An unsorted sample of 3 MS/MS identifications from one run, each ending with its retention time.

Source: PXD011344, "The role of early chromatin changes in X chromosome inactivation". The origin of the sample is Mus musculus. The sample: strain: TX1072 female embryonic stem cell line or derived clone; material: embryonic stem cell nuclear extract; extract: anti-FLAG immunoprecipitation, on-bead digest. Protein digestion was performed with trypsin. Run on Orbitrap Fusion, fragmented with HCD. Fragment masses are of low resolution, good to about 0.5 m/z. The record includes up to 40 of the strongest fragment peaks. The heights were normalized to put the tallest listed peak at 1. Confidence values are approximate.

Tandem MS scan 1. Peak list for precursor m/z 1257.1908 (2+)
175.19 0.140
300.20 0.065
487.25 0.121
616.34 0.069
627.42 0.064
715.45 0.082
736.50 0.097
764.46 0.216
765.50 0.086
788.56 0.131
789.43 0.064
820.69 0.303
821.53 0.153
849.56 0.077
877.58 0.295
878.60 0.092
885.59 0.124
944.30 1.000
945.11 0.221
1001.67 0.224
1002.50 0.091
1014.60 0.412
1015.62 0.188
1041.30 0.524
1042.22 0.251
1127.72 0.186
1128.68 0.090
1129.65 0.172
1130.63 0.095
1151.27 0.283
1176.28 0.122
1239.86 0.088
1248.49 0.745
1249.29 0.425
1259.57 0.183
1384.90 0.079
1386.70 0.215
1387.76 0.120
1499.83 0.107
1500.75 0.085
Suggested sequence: LVSLVDHLHLEKDEAVVEQIAR (prob. 0.99)
Fragment ions: 944.30 = y16 2+, 1248.49 = parent-H2O 2+, 1014.60 = y9 or b9, 877.58 = b8, 1151.27 = y20 2+, 1001.67 = y17 2+, 764.46 = b7, 1386.70 = y12, 1127.72 = b10, 1129.65 = y10, 175.19 = y1, 885.59 = y8, 487.25 = y4, 1387.76 = y12 isotope, 1499.83 = y13 or b13, 736.50 = a7, 1130.63 = y10 isotope, 878.60 = b8 isotope, 1128.68 = b10 isotope, 765.50 = b7 isotope, 715.45 = y6, 1384.90 = b12, 849.56 = a8, 616.34 = y5, 300.20 = b3, 627.42 = b6
Recorded at 64.8 min

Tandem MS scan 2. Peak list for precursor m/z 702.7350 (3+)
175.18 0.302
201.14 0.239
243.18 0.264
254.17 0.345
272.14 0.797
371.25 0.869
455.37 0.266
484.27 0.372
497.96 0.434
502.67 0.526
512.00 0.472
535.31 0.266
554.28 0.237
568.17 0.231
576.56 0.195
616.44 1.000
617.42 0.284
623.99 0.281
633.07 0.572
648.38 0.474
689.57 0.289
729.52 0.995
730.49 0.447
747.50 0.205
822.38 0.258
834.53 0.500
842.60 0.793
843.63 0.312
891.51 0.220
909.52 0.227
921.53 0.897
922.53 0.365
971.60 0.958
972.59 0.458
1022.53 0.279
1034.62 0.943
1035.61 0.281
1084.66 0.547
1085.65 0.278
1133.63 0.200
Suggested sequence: GEHQKELSILELLNTLLR (prob. 0.99)
Fragment ions: 616.44 = y5, 729.52 = y6, 971.60 = y8, 842.60 = y7, 633.07 = b11 2+, 1084.66 = y9, 512.00 = b9 2+, 972.59 = y8 isotope, 730.49 = y6 isotope, 497.96 = b13 3+, 843.63 = y7 isotope, 175.18 = y1, 689.57 = b12 2+, 617.42 = y5 isotope, 623.99 = b11-H2O 2+, 1022.53 = b9, 1085.65 = y9 isotope, 455.37 = b8 2+, 822.38 = b7, 201.14 = y3 2+, 568.17 = b10 2+, 909.52 = b8, 891.51 = b8-H2O
Recorded at 104.5 min

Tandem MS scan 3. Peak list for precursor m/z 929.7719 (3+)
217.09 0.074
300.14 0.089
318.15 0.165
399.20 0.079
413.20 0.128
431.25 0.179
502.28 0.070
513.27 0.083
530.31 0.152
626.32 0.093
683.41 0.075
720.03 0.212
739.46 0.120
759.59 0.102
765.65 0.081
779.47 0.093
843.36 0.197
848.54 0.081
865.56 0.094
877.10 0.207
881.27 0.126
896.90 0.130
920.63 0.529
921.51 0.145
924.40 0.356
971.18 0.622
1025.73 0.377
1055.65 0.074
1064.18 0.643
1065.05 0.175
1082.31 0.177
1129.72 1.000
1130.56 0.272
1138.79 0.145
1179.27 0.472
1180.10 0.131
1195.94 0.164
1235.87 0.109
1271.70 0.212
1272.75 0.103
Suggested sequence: TDTLVMWTSGSSQNDTHKDRPPEGK (prob. 0.99)
Fragment ions: 1129.72 = y20 2+, 1064.18 = y19 2+, 971.18 = y18 2+, 920.63 = y17 2+, 1179.27 = y21 2+, 877.10 = y16 2+, 431.25 = b4, 318.15 = b3, 530.31 = b5, 413.20 = b4-H2O or y4-NH3, 881.27 = b24 3+, 1235.87 = y22 2+, 300.14 = b3-H2O, 848.54 = y15 2+, 683.41 = y6, 217.09 = b2
Recorded at 24.1 min